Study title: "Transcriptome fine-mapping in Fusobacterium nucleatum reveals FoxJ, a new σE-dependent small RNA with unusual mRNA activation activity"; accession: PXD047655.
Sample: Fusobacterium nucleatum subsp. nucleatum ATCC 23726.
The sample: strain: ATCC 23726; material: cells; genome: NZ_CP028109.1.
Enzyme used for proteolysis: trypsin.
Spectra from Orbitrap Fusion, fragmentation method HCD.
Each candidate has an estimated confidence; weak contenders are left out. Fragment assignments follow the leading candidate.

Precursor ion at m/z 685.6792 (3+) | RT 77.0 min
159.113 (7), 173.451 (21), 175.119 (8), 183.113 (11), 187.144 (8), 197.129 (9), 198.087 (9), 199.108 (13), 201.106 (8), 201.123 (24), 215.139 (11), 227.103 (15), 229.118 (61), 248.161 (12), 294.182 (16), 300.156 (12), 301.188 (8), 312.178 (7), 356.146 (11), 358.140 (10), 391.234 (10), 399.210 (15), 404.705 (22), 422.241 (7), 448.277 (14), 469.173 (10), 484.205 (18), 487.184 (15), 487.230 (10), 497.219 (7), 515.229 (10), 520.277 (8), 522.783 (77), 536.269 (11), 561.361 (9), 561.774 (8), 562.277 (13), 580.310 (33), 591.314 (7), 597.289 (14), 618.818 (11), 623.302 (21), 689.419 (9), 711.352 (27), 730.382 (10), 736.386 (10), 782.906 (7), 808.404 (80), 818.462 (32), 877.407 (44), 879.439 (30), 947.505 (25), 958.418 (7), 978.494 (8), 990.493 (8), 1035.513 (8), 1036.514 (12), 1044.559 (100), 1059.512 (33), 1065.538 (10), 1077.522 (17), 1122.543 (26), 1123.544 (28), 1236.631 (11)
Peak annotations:
294.182,y2
183.113,y3 2+
422.241,y4
580.310,y6
711.352,y7
808.404,y8
404.705,y8 2+
879.439,y9
1065.538,y11
391.234,b3
520.277,b4
591.314,b5
877.407,b8
990.493,b9
1077.522,b10
1059.512,b10-H2O
300.156,internal-VEA
515.229,internal-PMGTGA
Potential peptides:
* KYVEAGNDLSVAPMGTGAFK (prob. 0.99)
Mods: none | Theoretical neutral mass: 2054.0143 Da | Mass error: +0.7 ppm | Intensity explained: 33% | Backbone bonds with an ion: 13 of 19 | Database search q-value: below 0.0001 | From protein: ABC transporter, substrate-binding protein, family 5 (HMPREF0397_0075, D5RA40) | Taxon: Fusobacterium nucleatum | Precursor neutral mass: 2054.016 Da
Likely also present: LDVPEEQISLTK [z=2] - b2 229.118, y2 248.161, y4 448.277, y5 561.361, y6 689.419, y7 818.462, y8 947.505, y9 1044.559